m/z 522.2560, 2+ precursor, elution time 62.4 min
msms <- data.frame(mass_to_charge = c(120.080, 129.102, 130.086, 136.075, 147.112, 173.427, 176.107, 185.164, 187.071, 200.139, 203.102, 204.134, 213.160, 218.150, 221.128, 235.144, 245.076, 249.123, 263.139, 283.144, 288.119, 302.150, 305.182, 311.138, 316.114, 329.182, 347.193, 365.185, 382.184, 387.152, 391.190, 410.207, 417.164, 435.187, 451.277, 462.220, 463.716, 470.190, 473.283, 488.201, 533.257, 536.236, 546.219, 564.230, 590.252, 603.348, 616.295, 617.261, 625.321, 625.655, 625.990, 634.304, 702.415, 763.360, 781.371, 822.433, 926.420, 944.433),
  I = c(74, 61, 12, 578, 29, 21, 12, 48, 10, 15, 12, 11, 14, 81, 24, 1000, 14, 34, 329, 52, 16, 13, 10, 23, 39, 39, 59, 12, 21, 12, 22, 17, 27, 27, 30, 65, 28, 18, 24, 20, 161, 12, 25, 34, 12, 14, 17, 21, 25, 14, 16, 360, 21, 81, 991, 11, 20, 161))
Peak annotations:
* 120.080 = imm(F)
* 129.102 = y1-H2O
* 130.086 = y1-NH3
* 136.075 = imm(Y)
* 147.112 = y1
* 187.071 = internal AD
* 200.139 = y2-H2O
* 218.150 = y2
* 221.128 = internal FT-CO
* 235.144 = a2
* 245.076 = internal DE
* 249.123 = internal FT
* 263.139 = b2
* 283.144 = internal YF-CO
* 288.119 = internal TAD
* 311.138 = internal YF
* 316.114 = internal ADE
* 329.182 = y3-H2O
* 347.193 = y3
* 382.184 = y7-H2O(2+)
* 387.152 = internal ADEA
* 391.190 = y7(2+)
* 410.207 = b3
* 417.164 = internal TADE
* 435.187 = internal FTAD
* 462.220 = y4
* 463.716 = y8-H2O(2+)
* 533.257 = y5
* 616.295 = y6-H2O
* 634.304 = y6
* 763.360 = y7-H2O
* 781.371 = y7
* 926.420 = y8-H2O
* 944.433 = y8
Match: VYFTADEAK
Confidence in the match: 0.99
Modifications: none; Precursor error: +0.3 ppm; Intensity explained: 91%; Bonds covered: 8 of 8; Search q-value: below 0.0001; Precursor neutral mass: 1042.497 Da

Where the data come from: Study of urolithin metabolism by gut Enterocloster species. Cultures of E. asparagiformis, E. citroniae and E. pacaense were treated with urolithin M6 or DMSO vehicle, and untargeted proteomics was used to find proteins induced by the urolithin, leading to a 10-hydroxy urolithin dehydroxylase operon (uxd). Proteins were cut into peptides with trypsin. Instrument of acquisition: Orbitrap Fusion.